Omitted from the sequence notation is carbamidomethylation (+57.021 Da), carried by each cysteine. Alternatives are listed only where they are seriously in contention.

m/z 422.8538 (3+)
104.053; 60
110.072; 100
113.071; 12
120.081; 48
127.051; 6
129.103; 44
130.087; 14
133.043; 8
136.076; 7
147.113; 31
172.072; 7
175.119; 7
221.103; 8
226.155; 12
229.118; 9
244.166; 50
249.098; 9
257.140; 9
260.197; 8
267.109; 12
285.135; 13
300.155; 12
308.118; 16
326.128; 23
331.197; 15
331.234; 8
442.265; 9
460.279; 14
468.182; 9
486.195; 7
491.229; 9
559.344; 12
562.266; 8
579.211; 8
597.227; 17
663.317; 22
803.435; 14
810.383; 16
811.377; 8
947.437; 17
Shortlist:
- MGMHFTACSPK (confidence 99%)
PTMs: only the fixed ones | Elemental formula: C53H83N15O15S3 | Monoisotopic mass: 1265.5355 Da | Error: +3.2 ppm | Explained intensity: 69% | Cleavages seen: 8 of 10 | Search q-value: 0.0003 | Source protein: Ornithine carbamoyltransferase (argF, S6A930)
Interpreted peaks:
110.072  immonium H
104.053  immonium M
244.166  y2
120.081  immonium F
129.103  y1-H2O
147.113  y1
326.128  GMH internal
663.317  y6
947.437  y8
810.383  y7
331.197  y3
130.087  y1-NH3
285.135  HF internal
226.155  y2-H2O
257.140  HF-CO internal
491.229  y4
133.043  immonium C(cam)
562.266  y5
Looks chimeric with: EHSDQIVEALK, 3+, precursor 423.56. Ions: y2 260.197, b2 267.109, y3 331.234, y4 460.279, y5 559.344, b5 597.227

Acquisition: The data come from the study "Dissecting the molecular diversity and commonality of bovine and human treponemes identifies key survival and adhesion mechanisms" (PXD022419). Sample conditions: organism: Treponema pedis; material: cell pellet. Protein cleavage by trypsin. Spectrometer: Q Exactive.